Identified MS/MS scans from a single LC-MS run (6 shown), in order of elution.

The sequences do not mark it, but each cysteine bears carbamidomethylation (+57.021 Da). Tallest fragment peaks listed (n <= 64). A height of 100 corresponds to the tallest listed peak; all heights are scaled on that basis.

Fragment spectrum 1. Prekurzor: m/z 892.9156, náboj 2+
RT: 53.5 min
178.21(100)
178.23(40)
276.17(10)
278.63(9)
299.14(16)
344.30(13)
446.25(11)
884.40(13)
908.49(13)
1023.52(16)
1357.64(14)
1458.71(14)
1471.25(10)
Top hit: YYTGNYDQYVK[GG]TR
Confidence in the match: 0.90
Not ruled out: none
Mods: a diglycine remnant of ubiquitin on K11
Theoretical neutral mass: 1783.8166 Da
Cleavages seen: 5 of 12
What each peak is:
178.21(100) [unassigned]
178.23(40) [unassigned]
276.17(10) [y2]
278.63(9) [unassigned]
299.14(16) [a2]
344.30(13) [unassigned]
446.25(11) [unassigned]
884.40(13) [precursor-17(2+)]
908.49(13) [y6]
1023.52(16) [y7]
1357.64(14) [y10]
1458.71(14) [y11]
1471.25(10) [unassigned]

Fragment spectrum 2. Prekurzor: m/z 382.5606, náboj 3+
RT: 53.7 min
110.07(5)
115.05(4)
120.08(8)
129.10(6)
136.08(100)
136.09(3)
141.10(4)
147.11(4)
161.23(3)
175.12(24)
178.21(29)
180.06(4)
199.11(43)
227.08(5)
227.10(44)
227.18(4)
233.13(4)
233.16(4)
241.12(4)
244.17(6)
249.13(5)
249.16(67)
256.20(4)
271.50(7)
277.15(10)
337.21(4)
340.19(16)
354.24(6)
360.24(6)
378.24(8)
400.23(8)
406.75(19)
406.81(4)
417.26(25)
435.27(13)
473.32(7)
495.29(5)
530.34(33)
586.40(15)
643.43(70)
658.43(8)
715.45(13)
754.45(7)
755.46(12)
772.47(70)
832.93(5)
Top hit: IYPELLK[GG]R
Confidence in the match: 0.99
Not ruled out: none
Mods: a diglycine remnant of ubiquitin on K7
Theoretical neutral mass: 1144.6604 Da
Cleavages seen: 6 of 7
What each peak is:
110.07(5) [unassigned]
115.05(4) [unassigned]
120.08(8) [unassigned]
129.10(6) [unassigned]
136.08(100) [imm Y]
136.09(3) [unassigned]
141.10(4) [unassigned]
147.11(4) [unassigned]
161.23(3) [unassigned]
175.12(24) [y1]
178.21(29) [unassigned]
180.06(4) [unassigned]
199.11(43) [internal PE-28]
227.08(5) [unassigned]
227.10(44) [internal PE]
227.18(4) [internal LL]
233.13(4) [unassigned]
233.16(4) [unassigned]
241.12(4) [unassigned]
244.17(6) [unassigned]
249.13(5) [unassigned]
249.16(67) [a2]
256.20(4) [unassigned]
271.50(7) [unassigned]
277.15(10) [b2]
337.21(4) [unassigned]
340.19(16) [internal PEL]
354.24(6) [unassigned]
360.24(6) [unassigned]
378.24(8) [unassigned]
400.23(8) [y2-17]
406.75(19) [unassigned]
406.81(4) [unassigned]
417.26(25) [y2]
435.27(13) [y6(2+)]
473.32(7) [unassigned]
495.29(5) [unassigned]
530.34(33) [y3]
586.40(15) [unassigned]
643.43(70) [y4]
658.43(8) [unassigned]
715.45(13) [unassigned]
754.45(7) [y5-18]
755.46(12) [unassigned]
772.47(70) [y5]
832.93(5) [unassigned]

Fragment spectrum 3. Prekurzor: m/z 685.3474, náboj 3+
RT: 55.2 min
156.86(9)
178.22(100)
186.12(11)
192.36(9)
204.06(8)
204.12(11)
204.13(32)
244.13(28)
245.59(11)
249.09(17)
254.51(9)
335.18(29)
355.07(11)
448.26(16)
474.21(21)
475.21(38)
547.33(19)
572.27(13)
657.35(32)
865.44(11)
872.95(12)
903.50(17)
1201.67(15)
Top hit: M[Oxidation]TTTSSVEGK[GG]QNLVIMGK
Confidence in the match: 0.90
Not ruled out: none
Mods: oxidation on M1 and a diglycine remnant of ubiquitin on K10
Theoretical neutral mass: 2053.0184 Da
Cleavages seen: 6 of 17
What each peak is:
156.86(9) [unassigned]
178.22(100) [unassigned]
186.12(11) [y2-18]
192.36(9) [unassigned]
204.06(8) [unassigned]
204.12(11) [unassigned]
204.13(32) [y2]
244.13(28) [unassigned]
245.59(11) [unassigned]
249.09(17) [b2]
254.51(9) [unassigned]
335.18(29) [y3]
355.07(11) [unassigned]
448.26(16) [y4]
474.21(21) [unassigned]
475.21(38) [unassigned]
547.33(19) [y5]
572.27(13) [unassigned]
657.35(32) [y11-17(2+)]
865.44(11) [unassigned]
872.95(12) [unassigned]
903.50(17) [unassigned]
1201.67(15) [y10]

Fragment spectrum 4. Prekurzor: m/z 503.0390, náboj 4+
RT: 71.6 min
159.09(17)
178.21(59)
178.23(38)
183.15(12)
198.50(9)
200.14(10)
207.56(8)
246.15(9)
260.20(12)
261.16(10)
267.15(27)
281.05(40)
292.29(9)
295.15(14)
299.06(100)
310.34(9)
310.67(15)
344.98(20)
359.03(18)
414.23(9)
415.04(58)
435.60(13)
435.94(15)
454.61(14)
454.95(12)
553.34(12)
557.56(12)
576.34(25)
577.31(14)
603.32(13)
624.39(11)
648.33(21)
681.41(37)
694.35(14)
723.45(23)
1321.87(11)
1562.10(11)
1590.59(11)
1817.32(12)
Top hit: YKGDLAPLWK[GG]GIGHVIK
Confidence in the match: 0.90
Not ruled out: none
Mods: a diglycine remnant of ubiquitin on K10
Theoretical neutral mass: 2008.1258 Da
Cleavages seen: 5 of 16
What each peak is:
159.09(17) [imm W]
178.21(59) [unassigned]
178.23(38) [unassigned]
183.15(12) [unassigned]
198.50(9) [unassigned]
200.14(10) [unassigned]
207.56(8) [unassigned]
246.15(9) [unassigned]
260.20(12) [y2]
261.16(10) [unassigned]
267.15(27) [unassigned]
281.05(40) [unassigned]
292.29(9) [unassigned]
295.15(14) [unassigned]
299.06(100) [unassigned]
310.34(9) [unassigned]
310.67(15) [unassigned]
344.98(20) [unassigned]
359.03(18) [unassigned]
414.23(9) [unassigned]
415.04(58) [unassigned]
435.60(13) [unassigned]
435.94(15) [unassigned]
454.61(14) [y11(3+)]
454.95(12) [unassigned]
553.34(12) [unassigned]
557.56(12) [unassigned]
576.34(25) [y9(2+)]
577.31(14) [b5]
603.32(13) [unassigned]
624.39(11) [unassigned]
648.33(21) [b6]
681.41(37) [y11(2+)]
694.35(14) [unassigned]
723.45(23) [y7]
1321.87(11) [unassigned]
1562.10(11) [unassigned]
1590.59(11) [unassigned]
1817.32(12) [unassigned]

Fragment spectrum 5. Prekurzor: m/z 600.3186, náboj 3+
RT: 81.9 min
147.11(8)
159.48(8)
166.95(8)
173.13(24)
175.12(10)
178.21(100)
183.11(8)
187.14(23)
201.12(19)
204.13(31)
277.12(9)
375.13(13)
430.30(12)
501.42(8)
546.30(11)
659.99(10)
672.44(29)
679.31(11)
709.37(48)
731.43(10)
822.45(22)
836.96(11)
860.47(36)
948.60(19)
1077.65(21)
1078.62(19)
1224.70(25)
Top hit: VTMNEFEYLK[GG]LLGK
Confidence in the match: 0.99
Not ruled out: none
Mods: a diglycine remnant of ubiquitin on K10
Theoretical neutral mass: 1797.9335 Da
Cleavages seen: 8 of 13
What each peak is:
147.11(8) [y1]
159.48(8) [unassigned]
166.95(8) [unassigned]
173.13(24) [a2]
175.12(10) [unassigned]
178.21(100) [unassigned]
183.11(8) [b2-18]
187.14(23) [unassigned]
201.12(19) [b2]
204.13(31) [y2]
277.12(9) [unassigned]
375.13(13) [internal MNE]
430.30(12) [y4]
501.42(8) [unassigned]
546.30(11) [unassigned]
659.99(10) [unassigned]
672.44(29) [y5]
679.31(11) [unassigned]
709.37(48) [unassigned]
731.43(10) [unassigned]
822.45(22) [unassigned]
836.96(11) [unassigned]
860.47(36) [unassigned]
948.60(19) [y7]
1077.65(21) [y8]
1078.62(19) [unassigned]
1224.70(25) [y9]

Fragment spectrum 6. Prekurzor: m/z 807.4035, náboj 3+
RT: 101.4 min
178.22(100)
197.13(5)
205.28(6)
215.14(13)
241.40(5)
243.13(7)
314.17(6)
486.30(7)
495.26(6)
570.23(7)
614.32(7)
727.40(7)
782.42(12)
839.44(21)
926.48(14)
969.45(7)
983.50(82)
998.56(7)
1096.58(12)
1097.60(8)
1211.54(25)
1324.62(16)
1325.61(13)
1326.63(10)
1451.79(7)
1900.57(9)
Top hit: FGMDFK[GG]EIELIGSGGFGQVFK
Confidence in the match: 0.90
Not ruled out: none
Mods: a diglycine remnant of ubiquitin on K6
Theoretical neutral mass: 2419.1882 Da
Cleavages seen: 8 of 20
What each peak is:
178.22(100) [unassigned]
197.13(5) [y3(2+)]
205.28(6) [unassigned]
215.14(13) [internal EI-28]
241.40(5) [unassigned]
243.13(7) [internal EI]
314.17(6) [unassigned]
486.30(7) [unassigned]
495.26(6) [unassigned]
570.23(7) [unassigned]
614.32(7) [unassigned]
727.40(7) [unassigned]
782.42(12) [y7]
839.44(21) [y8]
926.48(14) [y9]
969.45(7) [unassigned]
983.50(82) [y10]
998.56(7) [unassigned]
1096.58(12) [y11]
1097.60(8) [unassigned]
1211.54(25) [b9]
1324.62(16) [b10]
1325.61(13) [unassigned]
1326.63(10) [unassigned]
1451.79(7) [y14]
1900.57(9) [unassigned]

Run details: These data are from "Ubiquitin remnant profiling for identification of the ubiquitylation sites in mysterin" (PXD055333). The sample was obtained from Homo sapiens. Experimental condition: strain: HEK293T; material: cells; genotype: mysterin wild type overexpression; extract: K-ε-GG ubiquitin remnant peptide enrichment. The digest was prepared with trypsin. Note that the data were acquired on Orbitrap Fusion Lumos with HCD fragmentation.